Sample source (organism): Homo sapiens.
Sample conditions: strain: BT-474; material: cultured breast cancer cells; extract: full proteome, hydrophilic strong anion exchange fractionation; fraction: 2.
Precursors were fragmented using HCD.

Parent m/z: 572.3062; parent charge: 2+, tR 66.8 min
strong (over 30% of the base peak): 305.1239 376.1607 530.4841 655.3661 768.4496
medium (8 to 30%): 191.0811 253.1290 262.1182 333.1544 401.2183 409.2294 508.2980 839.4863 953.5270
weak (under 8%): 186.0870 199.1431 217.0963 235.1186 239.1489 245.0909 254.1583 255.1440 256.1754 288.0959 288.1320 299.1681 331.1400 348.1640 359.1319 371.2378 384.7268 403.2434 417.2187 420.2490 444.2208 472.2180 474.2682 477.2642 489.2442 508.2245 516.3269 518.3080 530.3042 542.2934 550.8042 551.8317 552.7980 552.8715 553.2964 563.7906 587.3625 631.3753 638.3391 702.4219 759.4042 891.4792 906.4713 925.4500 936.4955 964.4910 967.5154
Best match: [Carbamyl]-FNALFVRPH [99%]
Chemical formula: C54H78N16O12 | Monoisotopic mass: 1142.5985 Da | Error: -0.6 ppm | Share of listed intensity explained: 66% | Bonds covered: 7 of 8 | Protein: Cytoplasmic dynein 1 heavy chain 1 (DYNC1H1, Q14204) | Measured neutral mass: 1142.598 Da | Order not fixed by the main ion series: P8-H9
Labelled peaks:
253.13: y2 +PH
409.23: y3 +R
508.30: y4 +V
655.37: y5 +F
768.45: y6 +L
384.73: y6^2
839.49: y7 +A
420.25: y7^2
953.53: y8 +N
477.26: y8^2
191.08: b1 +[Carbamyl]-F
305.12: b2 +N
376.16: b3 +A
489.24: b4 +L
891.48: b7 +FVR
235.12: y2-H2O
638.34: y5-NH3
936.50: y8-NH3
288.10: b2-NH3
359.13: b3-NH3
472.22: b4-NH3
348.16: a3
563.79: prec-NH3^2
186.09: internal-NA
254.16: internal-RP
256.18: internal-VR
299.17: internal-NAL
403.24: internal-FVR
516.33: internal-LFVR